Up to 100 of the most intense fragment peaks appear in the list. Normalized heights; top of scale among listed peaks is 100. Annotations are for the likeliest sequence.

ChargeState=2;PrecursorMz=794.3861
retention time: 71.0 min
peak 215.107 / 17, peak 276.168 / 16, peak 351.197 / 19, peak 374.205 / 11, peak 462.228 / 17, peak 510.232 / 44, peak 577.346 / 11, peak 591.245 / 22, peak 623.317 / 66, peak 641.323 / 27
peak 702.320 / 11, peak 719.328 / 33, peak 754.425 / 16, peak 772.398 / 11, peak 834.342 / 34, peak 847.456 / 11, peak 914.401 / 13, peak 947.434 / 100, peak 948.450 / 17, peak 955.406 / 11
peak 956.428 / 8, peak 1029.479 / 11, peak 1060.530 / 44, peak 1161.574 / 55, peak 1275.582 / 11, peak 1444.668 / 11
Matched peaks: 276.168 y2; 462.228 y4; 719.328 y6; 834.342 y7; 947.434 y8; 1060.530 y9; 1161.574 y10; 641.323 b6; 754.425 b7; 1275.582 y11-NH3; 510.232 b5-H2O; 623.317 b6-H2O
Leading candidate: [Gln->pyro-Glu]-QAIMTILDQEADTR (very strong)
Precursor mass error: -2.1 ppm
Share of listed intensity explained: 72%
Bond coverage: 7 of 13
Protein: Meprin A subunit alpha (Mep1a, P28825)
Protein positions: 506-519

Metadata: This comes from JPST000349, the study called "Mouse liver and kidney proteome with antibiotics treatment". Source species: Mus musculus. Liver and kidney membrane fractions (crude and plasma membrane), digested and analysed on a TripleTOF 5600 in information-dependent acquisition mode. Digestion enzyme: trypsin. Acquired on TripleTOF 5600.